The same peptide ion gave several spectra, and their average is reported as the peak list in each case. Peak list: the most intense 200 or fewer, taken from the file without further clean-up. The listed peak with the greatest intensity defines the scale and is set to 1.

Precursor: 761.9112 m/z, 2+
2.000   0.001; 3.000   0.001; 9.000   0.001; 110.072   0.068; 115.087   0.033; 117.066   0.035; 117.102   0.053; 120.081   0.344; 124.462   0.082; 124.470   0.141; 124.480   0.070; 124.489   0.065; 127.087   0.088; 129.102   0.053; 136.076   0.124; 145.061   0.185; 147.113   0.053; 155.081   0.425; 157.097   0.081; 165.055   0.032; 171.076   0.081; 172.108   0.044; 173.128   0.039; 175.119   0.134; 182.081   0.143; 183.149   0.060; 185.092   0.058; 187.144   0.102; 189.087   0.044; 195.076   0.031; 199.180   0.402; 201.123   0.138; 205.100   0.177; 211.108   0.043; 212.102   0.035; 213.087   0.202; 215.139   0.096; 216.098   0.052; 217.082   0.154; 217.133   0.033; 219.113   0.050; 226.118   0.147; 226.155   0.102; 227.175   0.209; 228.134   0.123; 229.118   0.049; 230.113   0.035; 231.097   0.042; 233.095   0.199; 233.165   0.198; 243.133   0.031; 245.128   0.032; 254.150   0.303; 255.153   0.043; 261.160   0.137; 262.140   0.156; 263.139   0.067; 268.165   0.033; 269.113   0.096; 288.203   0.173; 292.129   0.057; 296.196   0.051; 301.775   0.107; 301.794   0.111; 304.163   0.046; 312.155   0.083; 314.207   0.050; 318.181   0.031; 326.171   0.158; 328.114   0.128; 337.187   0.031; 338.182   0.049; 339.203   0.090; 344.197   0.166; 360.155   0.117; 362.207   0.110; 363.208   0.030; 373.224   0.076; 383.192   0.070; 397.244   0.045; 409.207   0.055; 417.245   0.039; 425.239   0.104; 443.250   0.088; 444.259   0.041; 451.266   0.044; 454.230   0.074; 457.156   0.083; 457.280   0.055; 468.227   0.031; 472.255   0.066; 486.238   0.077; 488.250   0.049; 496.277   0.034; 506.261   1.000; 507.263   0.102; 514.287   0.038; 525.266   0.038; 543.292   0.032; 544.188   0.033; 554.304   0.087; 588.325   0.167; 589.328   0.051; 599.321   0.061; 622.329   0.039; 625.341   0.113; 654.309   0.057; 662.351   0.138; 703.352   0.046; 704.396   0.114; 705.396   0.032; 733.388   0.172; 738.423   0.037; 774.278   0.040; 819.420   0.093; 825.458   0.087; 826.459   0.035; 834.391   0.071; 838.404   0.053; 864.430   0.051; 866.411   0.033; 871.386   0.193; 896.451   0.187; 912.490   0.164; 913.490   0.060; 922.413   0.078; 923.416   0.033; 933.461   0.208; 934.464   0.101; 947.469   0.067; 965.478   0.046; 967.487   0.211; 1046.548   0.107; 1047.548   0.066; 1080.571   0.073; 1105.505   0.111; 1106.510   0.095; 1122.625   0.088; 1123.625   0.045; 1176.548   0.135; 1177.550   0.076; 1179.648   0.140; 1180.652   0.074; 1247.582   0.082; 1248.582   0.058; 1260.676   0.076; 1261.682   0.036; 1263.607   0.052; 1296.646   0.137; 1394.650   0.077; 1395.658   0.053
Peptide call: LLSELAYAGVPFDK (firm)
Mods: none
Chemical formula: C72H111N15O21
Calculated monoisotopic mass: 1521.8079 Da
Explained intensity: 32%
Source protein: Uncharacterized protein YuaY (yuaY, Q9JMR6)
Residues: 280-293
Marked peaks: 120.08 (Imm-F), 129.10 (y1-H2O), 136.08 (Imm-Y), 147.11 (y1), 199.18 (a2), 227.18 (b2), 228.13 (int(AGV)), 254.15 (int(GVP)), 255.15 (int(GVP) M+1), 262.14 (y2), 263.14 (y2 M+1), 292.13 (int(YAG)), 296.20 (b3-H2O), 314.21 (b3), 344.20 (int(VPF)), 360.16 (int(PFD)), 409.21 (y3), 425.24 (b4-H2O), 443.25 (b4), 444.26 (b4 M+1), 488.25 (y4-H2O), 506.26 (y4), 507.26 (y4 M+1), 662.35 (y6), 733.39 (y7), 896.45 (y8), 967.49 (y9), 1080.57 (y10), 1296.65 (y12)

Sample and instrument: Organism of origin: Escherichia coli. Precursor fragmentation: HCD.